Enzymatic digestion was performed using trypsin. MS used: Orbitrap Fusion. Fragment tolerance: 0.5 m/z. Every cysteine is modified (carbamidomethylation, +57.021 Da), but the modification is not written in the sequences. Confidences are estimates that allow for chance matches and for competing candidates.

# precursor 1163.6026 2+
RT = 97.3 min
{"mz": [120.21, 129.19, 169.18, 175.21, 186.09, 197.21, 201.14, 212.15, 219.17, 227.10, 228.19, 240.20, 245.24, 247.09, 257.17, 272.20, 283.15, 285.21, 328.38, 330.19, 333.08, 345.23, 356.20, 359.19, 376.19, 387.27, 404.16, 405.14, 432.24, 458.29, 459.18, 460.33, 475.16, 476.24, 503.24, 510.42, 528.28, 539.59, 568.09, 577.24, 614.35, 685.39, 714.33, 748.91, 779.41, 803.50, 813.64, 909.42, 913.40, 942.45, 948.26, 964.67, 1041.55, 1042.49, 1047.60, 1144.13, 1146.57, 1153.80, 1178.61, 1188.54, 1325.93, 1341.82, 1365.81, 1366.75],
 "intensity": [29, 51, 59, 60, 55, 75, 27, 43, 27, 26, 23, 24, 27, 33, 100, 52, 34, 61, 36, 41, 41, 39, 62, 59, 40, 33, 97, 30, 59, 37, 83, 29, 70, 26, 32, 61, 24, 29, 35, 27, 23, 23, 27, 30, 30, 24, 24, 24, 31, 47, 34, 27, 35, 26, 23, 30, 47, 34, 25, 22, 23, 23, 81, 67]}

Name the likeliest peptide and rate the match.
GGAVFAPVFDPVQVEVGFHTPR, 99%

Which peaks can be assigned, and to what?
257.17 = a4 | 1365.81 = y12 | 1366.75 = y12 isotope | 510.42 = y4 | 285.21 = b4 | 175.21 = y1 | 432.24 = b5 | 186.09 = b3 | 272.20 = y2 | 942.45 = y8 | 1041.55 = y9 | 948.26 = y17^2+ | 503.24 = b6 | 120.21 = F immonium | 714.33 = y6 | 1042.49 = y9 isotope | 813.64 = y7

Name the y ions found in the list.
y1, y2, y4, y6, y7, y8, y9, y12 and y17.

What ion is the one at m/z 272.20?
m/z 272.20, ion y2, the last 2 residues (PR), charge 1+.

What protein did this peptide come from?
Fatty acid synthase (MSMEI_4637, I7GCU8), residues 279 to 300.

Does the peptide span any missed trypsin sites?
Missed sites: 0.